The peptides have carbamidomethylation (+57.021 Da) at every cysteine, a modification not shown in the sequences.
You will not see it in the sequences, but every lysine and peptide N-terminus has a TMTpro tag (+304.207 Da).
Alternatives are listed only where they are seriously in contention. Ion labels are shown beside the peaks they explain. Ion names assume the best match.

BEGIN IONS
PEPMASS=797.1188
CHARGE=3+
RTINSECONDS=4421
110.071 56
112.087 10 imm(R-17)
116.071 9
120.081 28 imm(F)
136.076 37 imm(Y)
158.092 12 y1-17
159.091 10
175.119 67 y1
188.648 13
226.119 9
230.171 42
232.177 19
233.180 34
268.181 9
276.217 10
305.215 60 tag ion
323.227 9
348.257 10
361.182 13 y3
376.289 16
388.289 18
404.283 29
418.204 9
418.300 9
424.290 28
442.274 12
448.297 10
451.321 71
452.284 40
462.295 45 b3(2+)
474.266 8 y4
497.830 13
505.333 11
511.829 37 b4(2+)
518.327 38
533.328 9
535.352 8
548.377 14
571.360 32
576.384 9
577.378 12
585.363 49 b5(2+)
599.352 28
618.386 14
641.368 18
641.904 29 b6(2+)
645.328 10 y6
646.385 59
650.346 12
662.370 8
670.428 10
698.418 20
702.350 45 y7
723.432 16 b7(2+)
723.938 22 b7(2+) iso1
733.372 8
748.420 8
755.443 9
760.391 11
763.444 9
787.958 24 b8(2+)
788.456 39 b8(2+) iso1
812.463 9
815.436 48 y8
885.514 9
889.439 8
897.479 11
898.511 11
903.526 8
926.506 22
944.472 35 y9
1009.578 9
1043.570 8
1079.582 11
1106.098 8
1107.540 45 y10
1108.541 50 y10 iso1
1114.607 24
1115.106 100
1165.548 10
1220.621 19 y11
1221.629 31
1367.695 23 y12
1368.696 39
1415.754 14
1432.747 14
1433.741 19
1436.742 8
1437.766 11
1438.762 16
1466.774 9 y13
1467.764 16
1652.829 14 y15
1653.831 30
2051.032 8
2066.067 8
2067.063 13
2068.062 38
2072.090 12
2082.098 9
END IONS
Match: KGEVFLYEIGGNIGER
Confidence: high
Monoisotopic mass: 2388.3298 Da; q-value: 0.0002; Observed mass: 2388.335 Da; Stretches of unproven order: G2-E3, G11-N12, G14-E15

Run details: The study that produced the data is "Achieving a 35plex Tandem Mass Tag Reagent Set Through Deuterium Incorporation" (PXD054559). Derived from Homo sapiens. Conditions of this sample: material: cells. The digestion used trypsin. Fragmentation: HCD.